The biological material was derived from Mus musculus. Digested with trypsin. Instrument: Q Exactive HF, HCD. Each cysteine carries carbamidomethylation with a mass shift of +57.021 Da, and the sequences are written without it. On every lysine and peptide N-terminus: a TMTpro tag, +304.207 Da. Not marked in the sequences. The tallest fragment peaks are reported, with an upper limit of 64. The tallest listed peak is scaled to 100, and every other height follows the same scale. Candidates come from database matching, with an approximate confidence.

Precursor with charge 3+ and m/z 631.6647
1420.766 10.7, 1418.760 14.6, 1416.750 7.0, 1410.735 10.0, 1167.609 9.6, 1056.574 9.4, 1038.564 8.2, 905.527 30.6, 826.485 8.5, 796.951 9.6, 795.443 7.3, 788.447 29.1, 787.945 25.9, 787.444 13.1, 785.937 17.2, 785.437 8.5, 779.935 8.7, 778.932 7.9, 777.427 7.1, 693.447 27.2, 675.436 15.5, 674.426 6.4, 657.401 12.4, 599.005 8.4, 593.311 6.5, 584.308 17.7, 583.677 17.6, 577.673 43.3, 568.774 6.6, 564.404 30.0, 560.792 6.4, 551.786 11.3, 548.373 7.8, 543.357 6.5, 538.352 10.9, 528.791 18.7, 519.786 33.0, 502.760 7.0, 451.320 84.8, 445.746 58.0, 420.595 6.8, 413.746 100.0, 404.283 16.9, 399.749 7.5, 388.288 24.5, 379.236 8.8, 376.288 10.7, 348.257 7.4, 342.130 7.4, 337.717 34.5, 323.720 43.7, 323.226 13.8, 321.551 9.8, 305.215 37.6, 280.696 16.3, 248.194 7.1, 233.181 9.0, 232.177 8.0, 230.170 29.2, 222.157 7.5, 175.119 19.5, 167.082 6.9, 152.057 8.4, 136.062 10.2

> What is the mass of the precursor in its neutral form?
That works out to 1891.972 Da: (m/z − 1.00728) × 3.

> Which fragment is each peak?
| m/z | ion |
|---|---|
| 280.696 | b(2)^2 |
| 305.215 | whole tag |
| 337.717 | b(3)^2 |
| 342.130 | internal-PDE |
| 376.288 | a(1) |
| 404.283 | b(1) |
| 445.746 | b(5)-H3PO4^2 |
| 451.320 | y(1) |
| 543.357 | b(2)-NH3 |
| 551.786 | b(7)-H3PO4^2 |
| 564.404 | y(2) |
| 599.005 | parent-H3PO4^3 |
| 657.401 | b(3)-NH3 |
| 674.426 | b(3) |
| 675.436 | y(3)-H2O |
| 693.447 | y(3) |
| 905.527 | y(5) |

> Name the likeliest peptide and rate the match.
VRNM[Oxidation]S[Phospho]PDEIK
Estimated probability: 99%